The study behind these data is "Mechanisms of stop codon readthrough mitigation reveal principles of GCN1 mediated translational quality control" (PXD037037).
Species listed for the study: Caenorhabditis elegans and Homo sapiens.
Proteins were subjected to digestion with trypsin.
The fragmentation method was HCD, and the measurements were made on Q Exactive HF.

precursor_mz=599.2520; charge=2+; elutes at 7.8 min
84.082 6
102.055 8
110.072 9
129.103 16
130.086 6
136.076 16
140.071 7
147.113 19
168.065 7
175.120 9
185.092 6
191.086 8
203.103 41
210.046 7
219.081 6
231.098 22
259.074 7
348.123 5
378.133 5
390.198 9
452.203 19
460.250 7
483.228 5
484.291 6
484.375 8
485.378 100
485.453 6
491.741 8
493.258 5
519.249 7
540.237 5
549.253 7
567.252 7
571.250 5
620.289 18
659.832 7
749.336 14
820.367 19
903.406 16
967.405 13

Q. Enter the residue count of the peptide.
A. Length: 10 residues.

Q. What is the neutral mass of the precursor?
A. By the relation M = (m/z − 1.00728) × 2, M is 1196.489 Da.

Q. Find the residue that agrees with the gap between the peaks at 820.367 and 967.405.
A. For a gap of 147.038, the match is methionine (M) with oxidation, with residue mass 147.035.

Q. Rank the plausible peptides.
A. TEM(+15.99)AETENEK (secure)

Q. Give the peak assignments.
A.
147.113	y1+
390.198	y3+
620.289	y5+
749.336	y6+
820.367	y7+
967.405	y8+
231.098	b2+
378.133	b3+
129.103	y1-H2O+
130.086	y1-NH3+
903.406	y8-CH4SO+
203.103	a2+
567.252	prec-CH4SO++
348.123	EM(+15.99)A internal
84.082	immonium K-NH3
102.055	immonium E